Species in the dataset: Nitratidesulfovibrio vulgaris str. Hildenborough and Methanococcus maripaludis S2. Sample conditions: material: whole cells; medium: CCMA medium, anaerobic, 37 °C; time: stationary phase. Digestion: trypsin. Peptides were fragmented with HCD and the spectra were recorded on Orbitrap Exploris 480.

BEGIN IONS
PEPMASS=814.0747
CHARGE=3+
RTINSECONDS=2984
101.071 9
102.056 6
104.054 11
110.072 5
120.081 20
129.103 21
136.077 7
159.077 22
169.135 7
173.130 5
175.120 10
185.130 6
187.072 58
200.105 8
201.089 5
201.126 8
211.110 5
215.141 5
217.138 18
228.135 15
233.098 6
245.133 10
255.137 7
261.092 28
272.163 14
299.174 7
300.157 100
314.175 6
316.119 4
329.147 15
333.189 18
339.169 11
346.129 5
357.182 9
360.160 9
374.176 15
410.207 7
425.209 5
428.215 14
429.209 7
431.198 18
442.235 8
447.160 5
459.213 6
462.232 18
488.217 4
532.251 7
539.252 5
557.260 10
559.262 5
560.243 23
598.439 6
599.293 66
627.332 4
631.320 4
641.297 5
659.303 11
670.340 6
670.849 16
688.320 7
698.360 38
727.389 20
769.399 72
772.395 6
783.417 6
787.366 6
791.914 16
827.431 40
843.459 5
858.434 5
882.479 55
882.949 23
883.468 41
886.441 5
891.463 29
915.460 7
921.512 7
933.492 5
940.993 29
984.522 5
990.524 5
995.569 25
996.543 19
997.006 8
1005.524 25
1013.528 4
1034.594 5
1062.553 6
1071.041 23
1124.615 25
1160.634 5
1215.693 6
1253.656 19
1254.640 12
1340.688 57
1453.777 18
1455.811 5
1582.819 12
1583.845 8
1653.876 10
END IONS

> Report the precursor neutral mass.
With 1.00728 as the proton mass, (m/z − 1.00728) × 3 = 2439.202 Da.

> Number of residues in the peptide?
Its length is 22 residues.

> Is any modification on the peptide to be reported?
None.

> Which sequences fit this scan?
- DALMEVQAEISEELLAVHEGTR, probability 99%

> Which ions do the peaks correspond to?
y1	175.120
y3	333.189
y4	462.232
y5	599.293
y6	698.360
y7	769.399
y8	882.479
y9	995.569
y10	1124.615
y11	1253.656
y11(2+)	627.332
y12	1340.688
y12(2+)	670.849
y13	1453.777
y13(2+)	727.389
y14	1582.819
y14(2+)	791.914
y15(2+)	827.431
y16(2+)	891.463
y17(2+)	940.993
y18(2+)	1005.524
y19(2+)	1071.041
b2	187.072
b3	300.157
b4	431.198
b5	560.243
b6	659.303
b7	787.366
y16-NH3(2+)	882.949
y18-NH3(2+)	997.006
b6-H2O	641.297
a2	159.077
a3	272.163
a6	631.320
int IS-CO	173.130
int AL	185.130
int QA	200.105
int AE	201.089
int IS	201.126
int LM-CO	217.138
int VQ	228.135
int ME-CO	233.098
int LM	245.133
int ME	261.092
int VQA	299.174
int AEI	314.175
int QAE	329.147
int EVQ-H2O	339.169
int SEE	346.129
int EVQ	357.182
int MEV	360.160
int LME	374.176
int EVQA	428.215
int QAEI	442.235
int EISE	459.213
int MEVQ	488.217
imm. Q	101.071
imm. E	102.056
imm. M	104.054
imm. H	110.072